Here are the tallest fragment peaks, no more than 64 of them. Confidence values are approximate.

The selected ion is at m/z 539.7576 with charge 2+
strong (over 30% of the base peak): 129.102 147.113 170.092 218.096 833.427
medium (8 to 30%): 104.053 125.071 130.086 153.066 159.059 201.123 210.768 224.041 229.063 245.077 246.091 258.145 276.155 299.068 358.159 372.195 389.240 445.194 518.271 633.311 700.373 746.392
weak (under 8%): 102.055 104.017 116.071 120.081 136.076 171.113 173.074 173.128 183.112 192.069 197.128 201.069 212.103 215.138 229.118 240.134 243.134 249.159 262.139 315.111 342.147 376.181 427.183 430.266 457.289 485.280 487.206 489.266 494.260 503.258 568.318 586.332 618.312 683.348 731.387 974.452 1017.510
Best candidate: NMSIDELEK (confidence 0.99)
PTMs: none; Elemental formula: C44H75N11O18S; Calculated monoisotopic mass: 1077.5012 Da; Error: -0.5 ppm; From protein: 1-deoxy-D-xylulose-5-phosphate synthase (dxs, P54523); Position in protein: 14-22; Measured neutral mass: 1077.501 Da
Annotated peaks: 102.055 -> Imm-E, 104.053 -> Imm-M, 129.102 -> y(1)-H2O, 130.086 -> y(1)-NH3, 147.113 -> y(1), 218.096 -> a(2), 229.063 -> b(2)-NH3, 246.091 -> b(2), 258.145 -> y(2)-H2O, 276.155 -> y(2), 315.111 -> b(3)-H2O, 358.159 -> internal IDE, 389.240 -> y(3), 445.194 -> internal SIDE, 487.206 -> internal DELE, 633.311 -> y(5), 746.392 -> y(6), 833.427 -> y(7)

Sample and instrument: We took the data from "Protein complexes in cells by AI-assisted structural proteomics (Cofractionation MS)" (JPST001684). Sample: Bacillus subtilis subsp. subtilis str. 168. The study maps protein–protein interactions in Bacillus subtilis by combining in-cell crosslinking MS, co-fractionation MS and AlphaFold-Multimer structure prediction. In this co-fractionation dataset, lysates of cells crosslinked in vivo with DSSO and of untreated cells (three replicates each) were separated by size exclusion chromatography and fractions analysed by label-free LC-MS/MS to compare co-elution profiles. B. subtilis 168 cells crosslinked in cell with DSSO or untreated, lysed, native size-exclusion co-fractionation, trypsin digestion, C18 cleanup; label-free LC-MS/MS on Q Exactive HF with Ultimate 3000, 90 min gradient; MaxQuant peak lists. Conditions of this sample: strain: 168. Protein cleavage by trypsin.